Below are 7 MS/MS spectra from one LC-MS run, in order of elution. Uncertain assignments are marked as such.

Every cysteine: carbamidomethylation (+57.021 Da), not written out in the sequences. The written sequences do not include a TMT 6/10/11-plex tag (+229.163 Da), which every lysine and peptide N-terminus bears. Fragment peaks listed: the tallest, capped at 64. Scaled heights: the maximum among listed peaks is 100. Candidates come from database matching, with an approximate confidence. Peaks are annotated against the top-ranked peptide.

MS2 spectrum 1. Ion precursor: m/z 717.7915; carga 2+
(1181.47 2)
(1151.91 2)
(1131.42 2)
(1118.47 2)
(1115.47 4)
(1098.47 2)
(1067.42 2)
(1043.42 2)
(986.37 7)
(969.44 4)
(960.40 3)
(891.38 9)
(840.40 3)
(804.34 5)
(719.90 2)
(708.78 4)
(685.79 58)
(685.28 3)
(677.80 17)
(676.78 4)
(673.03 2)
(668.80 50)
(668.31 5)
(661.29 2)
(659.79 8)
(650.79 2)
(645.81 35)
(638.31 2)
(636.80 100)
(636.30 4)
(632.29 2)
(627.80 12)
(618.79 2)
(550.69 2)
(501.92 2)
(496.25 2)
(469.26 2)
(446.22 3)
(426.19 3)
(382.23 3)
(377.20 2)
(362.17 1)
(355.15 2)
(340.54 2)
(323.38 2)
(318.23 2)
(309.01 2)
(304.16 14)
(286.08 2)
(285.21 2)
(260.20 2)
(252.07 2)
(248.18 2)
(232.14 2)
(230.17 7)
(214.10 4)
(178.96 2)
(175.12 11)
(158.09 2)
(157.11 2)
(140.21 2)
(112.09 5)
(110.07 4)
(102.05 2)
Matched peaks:
y1+ +R: 175.12
y2+ +E: 304.16
y8+: 804.34
y9+ +S: 891.38
b1+ +M[Oxidation]: 377.20
b9+: 1131.42
y1-H2O+: 157.11
y1-NH3+: 158.09
y10-H3PO4+: 960.40
b2-H3PO4+: 446.22
b9-CH4SO+: 1067.42
parent-H3PO4++: 668.80
parent-CH4SO++: 685.79
parent-H2O++: 708.78
imm(E): 102.05
imm(R-NH3): 112.09
whole tag: 230.17
Candidate: M[Oxidation]S[Phospho]SGGGAEEER
Confidence: tentative
Precursor neutral mass: 1433.568 Da

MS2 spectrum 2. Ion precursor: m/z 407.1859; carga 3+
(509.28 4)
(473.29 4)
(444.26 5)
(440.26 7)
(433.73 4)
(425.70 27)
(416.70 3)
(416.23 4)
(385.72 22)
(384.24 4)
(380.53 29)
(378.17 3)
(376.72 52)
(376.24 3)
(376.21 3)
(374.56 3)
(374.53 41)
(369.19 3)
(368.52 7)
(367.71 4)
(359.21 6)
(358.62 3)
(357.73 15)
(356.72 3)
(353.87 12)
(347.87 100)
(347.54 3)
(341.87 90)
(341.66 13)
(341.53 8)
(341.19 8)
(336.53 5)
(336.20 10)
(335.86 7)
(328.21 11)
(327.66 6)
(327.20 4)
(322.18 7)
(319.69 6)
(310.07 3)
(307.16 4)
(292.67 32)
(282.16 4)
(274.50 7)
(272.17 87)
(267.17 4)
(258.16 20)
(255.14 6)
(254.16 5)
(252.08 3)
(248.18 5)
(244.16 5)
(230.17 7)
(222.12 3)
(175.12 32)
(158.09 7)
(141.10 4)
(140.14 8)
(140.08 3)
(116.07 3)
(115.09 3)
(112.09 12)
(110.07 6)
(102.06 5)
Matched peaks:
y1+ +R: 175.12
y2+ +P: 272.17
b1+ +E: 359.21
b2++ +R: 258.16
b3++ +S[Phospho]: 341.66
y1-NH3+: 158.09
y2-H2O+: 254.16
y2-NH3+: 255.14
y3-H3PO4+: 341.19
y4-H3PO4+: 440.26
b3-H3PO4++: 292.67
b5-H3PO4++: 425.70
parent-H3PO4+++: 374.53
imm(E): 102.06
imm(R-NH3): 112.09
whole tag: 230.17
Candidate: ERS[Phospho]VS[Phospho]PR
Confidence: good
Elemental formula: C41[13C]4H81N14[15N]O20P2
Backbone bonds with an ion: 5 of 6
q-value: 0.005
Source protein: Zona occludens protein 1 (tjp1a, A0A8M2BG85)
Position in protein: 248-254
Species: Danio rerio
Precursor neutral mass: 1218.536 Da

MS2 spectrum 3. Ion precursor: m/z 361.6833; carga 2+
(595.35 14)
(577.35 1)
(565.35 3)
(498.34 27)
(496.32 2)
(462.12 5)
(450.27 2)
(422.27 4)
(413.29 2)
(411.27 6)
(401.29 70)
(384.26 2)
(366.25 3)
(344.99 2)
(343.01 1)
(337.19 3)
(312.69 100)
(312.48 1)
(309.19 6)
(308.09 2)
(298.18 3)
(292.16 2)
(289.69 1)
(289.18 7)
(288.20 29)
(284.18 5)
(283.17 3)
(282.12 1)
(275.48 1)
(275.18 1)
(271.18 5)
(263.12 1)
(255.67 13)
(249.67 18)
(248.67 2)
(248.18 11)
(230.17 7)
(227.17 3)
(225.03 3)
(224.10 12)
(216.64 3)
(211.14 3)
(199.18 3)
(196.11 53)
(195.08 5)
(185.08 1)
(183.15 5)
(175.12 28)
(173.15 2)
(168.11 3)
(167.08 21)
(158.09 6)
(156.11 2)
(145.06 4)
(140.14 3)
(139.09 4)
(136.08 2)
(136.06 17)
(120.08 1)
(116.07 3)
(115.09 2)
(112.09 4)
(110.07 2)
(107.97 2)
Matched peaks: no ion series assigned
Candidate: not identified
Precursor neutral mass: 721.352 Da

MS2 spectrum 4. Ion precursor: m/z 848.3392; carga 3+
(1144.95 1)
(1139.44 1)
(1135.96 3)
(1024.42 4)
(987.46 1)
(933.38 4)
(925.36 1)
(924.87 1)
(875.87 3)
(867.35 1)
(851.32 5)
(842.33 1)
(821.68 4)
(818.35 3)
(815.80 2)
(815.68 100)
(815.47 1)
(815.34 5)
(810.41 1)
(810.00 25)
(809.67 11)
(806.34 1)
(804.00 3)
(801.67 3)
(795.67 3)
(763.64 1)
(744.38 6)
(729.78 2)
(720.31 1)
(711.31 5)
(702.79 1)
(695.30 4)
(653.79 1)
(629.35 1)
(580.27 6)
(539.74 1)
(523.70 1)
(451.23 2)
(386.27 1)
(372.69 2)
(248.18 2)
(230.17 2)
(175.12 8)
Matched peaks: no ion series assigned
Candidate: no peptide assigned
Precursor neutral mass: 2541.996 Da

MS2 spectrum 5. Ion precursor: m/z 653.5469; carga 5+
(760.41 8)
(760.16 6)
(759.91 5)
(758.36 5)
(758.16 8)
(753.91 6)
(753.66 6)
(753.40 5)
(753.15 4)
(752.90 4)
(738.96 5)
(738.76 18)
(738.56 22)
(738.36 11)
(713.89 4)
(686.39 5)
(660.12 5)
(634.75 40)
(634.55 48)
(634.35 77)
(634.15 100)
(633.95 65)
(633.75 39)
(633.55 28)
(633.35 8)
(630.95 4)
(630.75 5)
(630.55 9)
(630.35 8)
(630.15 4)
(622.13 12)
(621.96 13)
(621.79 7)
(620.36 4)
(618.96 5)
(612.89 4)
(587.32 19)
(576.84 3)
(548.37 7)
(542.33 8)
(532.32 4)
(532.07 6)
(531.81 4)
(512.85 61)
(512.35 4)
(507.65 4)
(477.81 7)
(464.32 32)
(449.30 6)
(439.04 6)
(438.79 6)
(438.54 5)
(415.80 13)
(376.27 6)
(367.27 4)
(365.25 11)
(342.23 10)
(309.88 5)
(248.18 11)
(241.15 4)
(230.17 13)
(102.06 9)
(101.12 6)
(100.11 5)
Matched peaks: no ion series assigned
Candidate: no peptide assigned
Precursor neutral mass: 3262.698 Da

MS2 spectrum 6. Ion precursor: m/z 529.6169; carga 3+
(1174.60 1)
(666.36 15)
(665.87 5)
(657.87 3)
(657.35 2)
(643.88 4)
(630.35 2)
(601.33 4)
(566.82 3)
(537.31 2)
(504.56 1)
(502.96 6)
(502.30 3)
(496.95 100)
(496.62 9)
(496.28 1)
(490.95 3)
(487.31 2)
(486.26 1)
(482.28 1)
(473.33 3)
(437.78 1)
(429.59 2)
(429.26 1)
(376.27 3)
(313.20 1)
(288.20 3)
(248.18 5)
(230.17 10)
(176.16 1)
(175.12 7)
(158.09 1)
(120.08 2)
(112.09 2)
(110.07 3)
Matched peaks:
y1+ +R: 175.12
y2+ +L: 288.20
b3++ +WTK: 437.78
b4++ +E: 502.30
b5++ +E: 566.82
y1-NH3+: 158.09
y4-H3PO4+: 486.26
y7-H3PO4++: 537.31
b3-NH3++: 429.26
b6-H3PO4++: 601.33
b7-H3PO4++: 657.87
parent-H3PO4+++: 496.95
int(KE): 487.31
imm(R-NH3): 112.09
whole tag: 230.17
Candidate: WTKEES[Phospho]LR
Confidence: good
Elemental formula: C62[13C]8H114N15[15N]2O22P
Backbone bonds with an ion: 5 of 7
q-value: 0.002
Source protein: Alpha-adducin (add1, A0A8M9PQG8)
Position in protein: 503-510
Species: Danio rerio
Precursor neutral mass: 1585.829 Da

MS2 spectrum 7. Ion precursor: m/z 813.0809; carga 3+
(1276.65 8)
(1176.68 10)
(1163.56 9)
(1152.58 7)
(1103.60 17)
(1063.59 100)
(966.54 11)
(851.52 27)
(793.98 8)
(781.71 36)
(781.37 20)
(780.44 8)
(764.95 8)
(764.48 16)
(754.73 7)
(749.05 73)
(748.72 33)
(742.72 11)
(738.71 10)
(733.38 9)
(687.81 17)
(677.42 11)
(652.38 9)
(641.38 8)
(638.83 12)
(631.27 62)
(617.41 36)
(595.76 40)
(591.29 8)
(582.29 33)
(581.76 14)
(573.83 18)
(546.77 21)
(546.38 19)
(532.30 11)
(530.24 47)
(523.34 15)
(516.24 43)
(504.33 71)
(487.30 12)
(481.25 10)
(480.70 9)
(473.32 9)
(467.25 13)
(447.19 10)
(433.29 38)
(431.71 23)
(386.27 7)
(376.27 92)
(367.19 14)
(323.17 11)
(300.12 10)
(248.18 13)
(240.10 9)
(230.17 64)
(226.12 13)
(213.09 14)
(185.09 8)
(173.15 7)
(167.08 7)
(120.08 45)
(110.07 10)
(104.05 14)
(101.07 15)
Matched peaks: no ion series assigned
Candidate: not identified
Precursor neutral mass: 2436.221 Da

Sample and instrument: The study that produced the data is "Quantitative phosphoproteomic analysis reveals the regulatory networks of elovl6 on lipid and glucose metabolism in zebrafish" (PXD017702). The biological material was derived from Danio rerio. Sample conditions: material: liver; extract: IMAC phosphopeptide enrichment; tmt mix: wild type and elovl6 knockout livers. Digestion was done with trypsin. Spectra were recorded on Q Exactive Plus using HCD fragmentation.